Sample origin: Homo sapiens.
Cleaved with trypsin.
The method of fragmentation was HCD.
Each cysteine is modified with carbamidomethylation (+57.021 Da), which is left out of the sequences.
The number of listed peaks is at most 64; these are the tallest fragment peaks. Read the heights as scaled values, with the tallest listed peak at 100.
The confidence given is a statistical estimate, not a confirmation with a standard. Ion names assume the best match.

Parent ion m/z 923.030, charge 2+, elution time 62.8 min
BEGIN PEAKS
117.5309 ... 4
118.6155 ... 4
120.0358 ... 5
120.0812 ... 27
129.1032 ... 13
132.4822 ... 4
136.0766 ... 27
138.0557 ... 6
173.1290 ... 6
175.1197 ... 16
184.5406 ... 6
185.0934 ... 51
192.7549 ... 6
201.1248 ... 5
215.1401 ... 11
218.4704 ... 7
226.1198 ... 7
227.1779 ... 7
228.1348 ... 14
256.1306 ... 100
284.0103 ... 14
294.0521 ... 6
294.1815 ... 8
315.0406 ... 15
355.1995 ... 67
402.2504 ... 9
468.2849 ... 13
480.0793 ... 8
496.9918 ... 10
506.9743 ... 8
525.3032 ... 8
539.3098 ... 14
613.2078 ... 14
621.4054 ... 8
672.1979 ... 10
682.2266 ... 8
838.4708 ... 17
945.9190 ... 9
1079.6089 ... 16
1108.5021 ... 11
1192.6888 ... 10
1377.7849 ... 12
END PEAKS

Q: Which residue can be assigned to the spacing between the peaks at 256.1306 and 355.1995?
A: It works out to 99.0689, which fits valine (V) (residue mass 99.0684).

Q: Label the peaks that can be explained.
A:
| m/z | ion |
|---|---|
| 175.1197 | y1+ |
| 402.2504 | y3+ |
| 539.3098 | y4+ |
| 838.4708 | y6+ |
| 1079.6089 | y9+ |
| 1192.6888 | y10+ |
| 1377.7849 | y12+ |
| 185.0934 | b2+ |
| 256.1306 | b3+ |
| 355.1995 | b4+ |
| 468.2849 | b5+ |
| 525.3032 | b6+ |
| 228.1348 | a3+ |

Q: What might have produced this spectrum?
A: (ac)-AAAVLGQLGALWIHNLR
Confidence: high

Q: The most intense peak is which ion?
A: m/z 256.1306 is assigned as b3+, that is, the first 3 residues (AAA), charge 1+.

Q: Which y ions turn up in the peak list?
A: y1, y3, y4, y6, y9, y10 and y12.

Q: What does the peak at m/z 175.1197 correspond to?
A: m/z 175.1197 is labelled y1+, which refers to the last residue (R), charge 1+.

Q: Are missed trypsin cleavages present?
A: Missed cleavages: none.